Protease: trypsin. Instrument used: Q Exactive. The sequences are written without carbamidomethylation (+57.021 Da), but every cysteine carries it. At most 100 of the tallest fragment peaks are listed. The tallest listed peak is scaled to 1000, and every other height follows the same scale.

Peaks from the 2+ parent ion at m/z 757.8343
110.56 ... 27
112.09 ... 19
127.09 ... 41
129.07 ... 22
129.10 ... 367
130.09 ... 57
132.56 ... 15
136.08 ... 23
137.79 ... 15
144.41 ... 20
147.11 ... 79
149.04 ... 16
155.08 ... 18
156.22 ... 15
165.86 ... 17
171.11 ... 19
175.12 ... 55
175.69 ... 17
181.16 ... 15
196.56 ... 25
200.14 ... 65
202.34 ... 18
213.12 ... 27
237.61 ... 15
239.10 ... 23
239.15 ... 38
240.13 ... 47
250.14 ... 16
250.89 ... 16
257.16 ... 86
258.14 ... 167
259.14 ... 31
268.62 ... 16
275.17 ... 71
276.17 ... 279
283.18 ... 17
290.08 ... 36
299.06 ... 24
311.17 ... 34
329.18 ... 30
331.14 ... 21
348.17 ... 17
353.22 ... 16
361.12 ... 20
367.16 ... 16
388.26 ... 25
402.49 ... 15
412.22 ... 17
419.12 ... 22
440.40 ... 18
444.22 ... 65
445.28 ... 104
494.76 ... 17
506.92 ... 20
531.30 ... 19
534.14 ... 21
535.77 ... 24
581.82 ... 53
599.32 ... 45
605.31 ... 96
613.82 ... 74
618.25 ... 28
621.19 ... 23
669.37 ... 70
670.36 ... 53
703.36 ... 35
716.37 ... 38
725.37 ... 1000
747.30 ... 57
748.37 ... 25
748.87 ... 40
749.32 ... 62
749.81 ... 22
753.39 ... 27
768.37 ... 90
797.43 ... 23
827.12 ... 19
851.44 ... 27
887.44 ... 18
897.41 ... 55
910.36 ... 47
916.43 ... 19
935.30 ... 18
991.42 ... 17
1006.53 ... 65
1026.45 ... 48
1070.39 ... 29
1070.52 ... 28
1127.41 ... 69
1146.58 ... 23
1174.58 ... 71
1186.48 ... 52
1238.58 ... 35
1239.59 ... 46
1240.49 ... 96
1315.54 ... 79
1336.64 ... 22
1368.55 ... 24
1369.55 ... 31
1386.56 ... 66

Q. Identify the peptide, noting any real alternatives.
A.
- KAECEEYCGLQK 99%

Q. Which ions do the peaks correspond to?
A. {"y1-H2O": 129.10, "y1-NH3": 130.09, "imm. Y": 136.08, "y1": 147.11, "b2": 200.14, "y2-H2O": 257.16, "y2-NH3": 258.14, "y2": 275.17, "b3-H2O": 311.17, "b3": 329.18, "int(CGL)": 331.14, "int(AEC)": 361.12, "y3": 388.26, "int(ECE)": 419.12, "y4": 445.28, "y5": 605.31, "b5": 618.25, "b6": 747.30, "prec-NH3(2+)": 749.32, "y6": 768.37, "y7": 897.41, "b7": 910.36, "y8": 1026.45, "b8": 1070.39, "b9": 1127.41, "y9": 1186.48, "b10": 1240.49, "y10": 1315.54, "b11": 1368.55, "b11 M+1": 1369.55, "y11": 1386.56}

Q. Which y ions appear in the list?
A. y1, y2, y3, y4, y5, y6, y7, y8, y9, y10 and y11.

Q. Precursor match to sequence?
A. Computed m/z 757.8343, giving 0.0 ppm error.